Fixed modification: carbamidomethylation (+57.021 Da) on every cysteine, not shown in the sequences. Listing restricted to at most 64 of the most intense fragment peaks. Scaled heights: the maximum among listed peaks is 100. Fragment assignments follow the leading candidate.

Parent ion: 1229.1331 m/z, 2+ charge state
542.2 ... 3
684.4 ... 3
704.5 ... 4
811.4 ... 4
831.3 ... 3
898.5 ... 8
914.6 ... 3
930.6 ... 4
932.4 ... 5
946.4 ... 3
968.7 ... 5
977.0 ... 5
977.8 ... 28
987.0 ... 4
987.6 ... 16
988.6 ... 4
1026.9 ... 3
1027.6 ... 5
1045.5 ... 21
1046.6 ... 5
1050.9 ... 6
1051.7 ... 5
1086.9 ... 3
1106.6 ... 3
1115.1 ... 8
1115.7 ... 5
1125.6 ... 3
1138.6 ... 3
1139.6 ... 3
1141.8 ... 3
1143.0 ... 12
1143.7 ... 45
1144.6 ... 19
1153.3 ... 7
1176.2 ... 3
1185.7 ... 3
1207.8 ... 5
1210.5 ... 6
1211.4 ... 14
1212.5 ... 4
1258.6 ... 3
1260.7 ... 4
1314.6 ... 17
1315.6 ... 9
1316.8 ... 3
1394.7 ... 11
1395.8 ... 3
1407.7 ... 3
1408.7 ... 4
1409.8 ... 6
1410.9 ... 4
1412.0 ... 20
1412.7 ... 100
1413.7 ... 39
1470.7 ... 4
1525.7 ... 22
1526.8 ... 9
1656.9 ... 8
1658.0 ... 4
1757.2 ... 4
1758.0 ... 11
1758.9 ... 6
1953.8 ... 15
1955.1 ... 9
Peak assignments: [(704.5, "y6"), (930.6, "y8 +PE"), (987.6, "y9 +G"), (1143.7, "y11 +GV"), (1258.6, "y12 +D"), (1412.7, "y14 +PG"), (1525.7, "y15 +L"), (1656.9, "y16 +M"), (1758.0, "y17 +T"), (1953.8, "y19 +PV"), (977.8, "y19²⁺"), (1115.1, "y22²⁺ +GAF"), (932.4, "b9"), (1045.5, "b10 +L"), (1314.6, "b13 +PGD"), (1470.7, "b15 +GV"), (1394.7, "y14-H2O"), (914.6, "b9-H2O"), (1027.6, "b10-H2O"), (988.6, "y9+i"), (1046.6, "b10+i"), (1144.6, "y11+i"), (1413.7, "y14+i"), (1526.8, "y15+i"), (1658.0, "y16+i"), (1758.9, "y17+i")]
Proposed peptides:
  VEGAFPVTMLPGDGVGPELMHAVK[Label:13C(6)], probability 99%
Mods: a heavy SILAC label on K24
Monoisotopic mass: 2456.2539 Da
Precursor error: -0.9 ppm
Matched intensity: 68%
Backbone bonds with an ion: 11 of 23
From protein: Isocitrate dehydrogenase [NAD] subunit, mitochondrial (Idh3b, Q91VA7)
Protein positions: 44-67
Species: Mus musculus
Observed mass: 2456.252 Da
Residues the ladder does not order: V1-E2, G3-F5, P6-V7, P11-G12, G14-V15, P17-E18, L19-K24

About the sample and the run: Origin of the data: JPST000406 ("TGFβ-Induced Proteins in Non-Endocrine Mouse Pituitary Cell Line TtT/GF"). The sample originates from Mus musculus. Proteins were subjected to digestion with trypsin. The mass spectrometer was LTQ Orbitrap. Fragment masses are of low resolution, good to about 0.5 m/z.